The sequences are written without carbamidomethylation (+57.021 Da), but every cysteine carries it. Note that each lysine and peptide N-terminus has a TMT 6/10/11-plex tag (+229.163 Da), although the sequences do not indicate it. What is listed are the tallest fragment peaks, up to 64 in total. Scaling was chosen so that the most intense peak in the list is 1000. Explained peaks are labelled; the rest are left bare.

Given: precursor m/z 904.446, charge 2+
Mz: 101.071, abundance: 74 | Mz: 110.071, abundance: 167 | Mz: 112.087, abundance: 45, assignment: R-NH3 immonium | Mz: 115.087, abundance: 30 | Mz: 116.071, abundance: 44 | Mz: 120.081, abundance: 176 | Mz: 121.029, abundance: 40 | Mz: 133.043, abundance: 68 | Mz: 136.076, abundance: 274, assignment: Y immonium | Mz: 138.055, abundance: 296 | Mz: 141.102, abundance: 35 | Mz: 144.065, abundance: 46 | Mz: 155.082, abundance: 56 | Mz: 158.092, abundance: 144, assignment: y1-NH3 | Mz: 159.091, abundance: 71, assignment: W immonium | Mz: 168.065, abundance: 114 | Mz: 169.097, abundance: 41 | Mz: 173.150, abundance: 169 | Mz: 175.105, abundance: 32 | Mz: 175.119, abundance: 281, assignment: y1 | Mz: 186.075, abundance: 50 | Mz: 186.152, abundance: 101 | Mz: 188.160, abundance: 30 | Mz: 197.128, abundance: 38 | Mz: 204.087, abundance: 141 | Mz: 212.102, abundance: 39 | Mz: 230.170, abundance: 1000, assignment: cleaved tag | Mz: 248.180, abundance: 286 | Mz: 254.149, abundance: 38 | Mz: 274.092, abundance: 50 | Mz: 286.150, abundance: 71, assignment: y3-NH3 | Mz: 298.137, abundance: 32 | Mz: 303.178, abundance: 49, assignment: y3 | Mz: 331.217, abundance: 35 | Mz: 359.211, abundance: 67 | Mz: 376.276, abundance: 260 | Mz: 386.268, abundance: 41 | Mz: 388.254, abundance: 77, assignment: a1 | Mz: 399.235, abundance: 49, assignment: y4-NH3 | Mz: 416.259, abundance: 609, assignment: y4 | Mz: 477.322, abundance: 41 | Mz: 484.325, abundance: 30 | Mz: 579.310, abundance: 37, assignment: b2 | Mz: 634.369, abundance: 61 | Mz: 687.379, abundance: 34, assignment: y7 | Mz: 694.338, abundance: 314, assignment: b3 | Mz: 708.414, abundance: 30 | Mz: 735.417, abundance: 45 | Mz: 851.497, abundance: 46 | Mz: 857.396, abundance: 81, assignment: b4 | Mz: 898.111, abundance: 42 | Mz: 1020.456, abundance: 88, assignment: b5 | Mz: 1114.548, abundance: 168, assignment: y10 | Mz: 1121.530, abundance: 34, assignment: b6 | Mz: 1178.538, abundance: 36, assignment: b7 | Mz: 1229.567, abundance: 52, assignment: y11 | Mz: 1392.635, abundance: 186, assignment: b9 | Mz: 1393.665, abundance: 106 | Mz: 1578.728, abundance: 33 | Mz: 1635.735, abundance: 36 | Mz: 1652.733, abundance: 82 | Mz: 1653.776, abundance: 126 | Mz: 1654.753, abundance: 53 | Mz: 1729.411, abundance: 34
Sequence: WYDYYTGVDIGAR
Est. probability: 99%
Backbone bonds with an ion: 9 of 12; Neutral mass: 1806.877 Da

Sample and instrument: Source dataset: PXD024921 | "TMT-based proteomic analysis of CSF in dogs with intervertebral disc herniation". The sample was prepared from Canis lupus familiaris. The study profiles cerebrospinal fluid proteins in dogs with intervertebral disc herniation and in healthy control dogs, to find disease-related proteins and pathways. Nine affected and six healthy dogs were labelled with TMT 10-plex across two multiplexed experiments, each including a pooled internal standard. Metabolomics was done separately. Digest: trypsin. Measurements were performed with Q Exactive Plus as the instrument.